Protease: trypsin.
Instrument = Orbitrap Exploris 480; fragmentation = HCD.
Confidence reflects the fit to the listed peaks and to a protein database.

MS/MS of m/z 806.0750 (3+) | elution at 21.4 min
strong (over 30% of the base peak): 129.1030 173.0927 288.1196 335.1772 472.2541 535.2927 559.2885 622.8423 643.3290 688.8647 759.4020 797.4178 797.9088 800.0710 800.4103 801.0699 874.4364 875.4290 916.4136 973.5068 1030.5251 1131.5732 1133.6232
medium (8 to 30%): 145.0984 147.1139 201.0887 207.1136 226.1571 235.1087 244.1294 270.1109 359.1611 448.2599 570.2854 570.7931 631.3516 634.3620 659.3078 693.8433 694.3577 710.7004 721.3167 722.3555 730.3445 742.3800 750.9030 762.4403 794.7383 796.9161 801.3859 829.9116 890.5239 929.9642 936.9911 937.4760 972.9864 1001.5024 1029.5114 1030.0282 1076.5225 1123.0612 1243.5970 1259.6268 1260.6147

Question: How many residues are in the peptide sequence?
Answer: 24 residues in total.

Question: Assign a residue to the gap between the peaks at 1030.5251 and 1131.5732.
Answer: It works out to 101.0481, which fits threonine (T) (residue mass 101.0477).

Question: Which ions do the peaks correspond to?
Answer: 147.1139 (y1); 472.2541 (y4); 559.2885 (y5); 759.4020 (y7); 874.4364 (y8); 973.5068 (y9); 1030.5251 (y10); 1131.5732 (y11); 1259.6268 (y12); 750.9030 (y14^2+); 936.9911 (y18^2+); 1029.5114 (y20^2+); 173.0927 (b2); 288.1196 (b3); 359.1611 (b4); 659.3078 (b7); 730.3445 (b8); 801.3859 (b9); 916.4136 (b10); 643.3290 (b13^2+); 693.8433 (b14^2+); 722.3555 (b15^2+); 972.9864 (b20^2+); 129.1030 (y1-18); 244.1294 (y2-17); 742.3800 (y7-17); 270.1109 (b3-18); 570.2854 (b12-18^2+); 570.7931 (b12-17^2+); 145.0984 (a2); 800.0710 (p-18^3+); 800.4103 (p-17^3+)

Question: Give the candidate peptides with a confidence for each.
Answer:
* ATDAGKDAADKLQTGVDSLSPNNK (confidence 99%)

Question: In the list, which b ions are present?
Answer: b2, b3, b4, b7, b8, b9, b10, b13, b14, b15 and b20.

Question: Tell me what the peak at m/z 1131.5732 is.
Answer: The peak at m/z 1131.5732 belongs to y11, i.e. the last 11 residues (TGVDSLSPNNK), charge 1+.

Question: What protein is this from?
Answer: Alpha/beta hydrolase (C3Y92_16170, A0A4V0YR61, Solidesulfovibrio carbinolicus), residues 526 to 549.

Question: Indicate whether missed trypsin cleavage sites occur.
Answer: missed=2; after K6 and K11.